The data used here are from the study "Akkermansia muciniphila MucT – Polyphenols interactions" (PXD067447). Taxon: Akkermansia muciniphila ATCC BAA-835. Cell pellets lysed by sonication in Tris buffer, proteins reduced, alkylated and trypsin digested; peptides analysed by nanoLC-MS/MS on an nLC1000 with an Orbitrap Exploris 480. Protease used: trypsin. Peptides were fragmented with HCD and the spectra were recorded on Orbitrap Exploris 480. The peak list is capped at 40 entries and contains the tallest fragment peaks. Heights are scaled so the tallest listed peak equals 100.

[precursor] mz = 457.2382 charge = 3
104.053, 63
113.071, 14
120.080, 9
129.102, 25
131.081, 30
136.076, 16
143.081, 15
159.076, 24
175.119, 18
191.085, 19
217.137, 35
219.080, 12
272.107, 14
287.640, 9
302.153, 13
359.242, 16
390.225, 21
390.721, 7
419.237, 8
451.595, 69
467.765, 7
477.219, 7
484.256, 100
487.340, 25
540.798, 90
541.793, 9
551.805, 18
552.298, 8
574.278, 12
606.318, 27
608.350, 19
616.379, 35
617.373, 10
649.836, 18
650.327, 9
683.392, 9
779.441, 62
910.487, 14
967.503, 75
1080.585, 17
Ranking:
- ASMLGMYEKLAR 0.99
Theoretical neutral mass: 1368.6894 Da
Error: +2.5 ppm
Explained intensity: 70%
Bonds covered: 10 of 11
Source protein: Uncharacterized protein (Amuc_0513, B2UNY1)
Protein positions: 416-427
Taxon: Akkermansia muciniphila
Neutral mass: 1368.693 Da
Assignments:
104.053, 63 "imm(M)"
113.071, 14 "?"
120.080, 9 "?"
129.102, 25 "?"
131.081, 30 "a2"
136.076, 16 "imm(Y)"
143.081, 15 "?"
159.076, 24 "b2"
175.119, 18 "y1"
191.085, 19 "int SM-CO"
217.137, 35 "?"
219.080, 12 "int SM"
272.107, 14 "b3-H2O"
287.640, 9 "?"
302.153, 13 "int MLG"
359.242, 16 "y3"
390.225, 21 "y6^2+"
390.721, 7 "?"
419.237, 8 "?"
451.595, 69 "?"
467.765, 7 "?"
477.219, 7 "?"
484.256, 100 "y8^2+"
487.340, 25 "y4"
540.798, 90 "y9^2+"
541.793, 9 "?"
551.805, 18 "?"
552.298, 8 "?"
574.278, 12 "?"
606.318, 27 "y10^2+"
608.350, 19 "?"
616.379, 35 "y5"
617.373, 10 "?"
649.836, 18 "y11^2+"
650.327, 9 "?"
683.392, 9 "?"
779.441, 62 "y6"
910.487, 14 "y7"
967.503, 75 "y8"
1080.585, 17 "y9"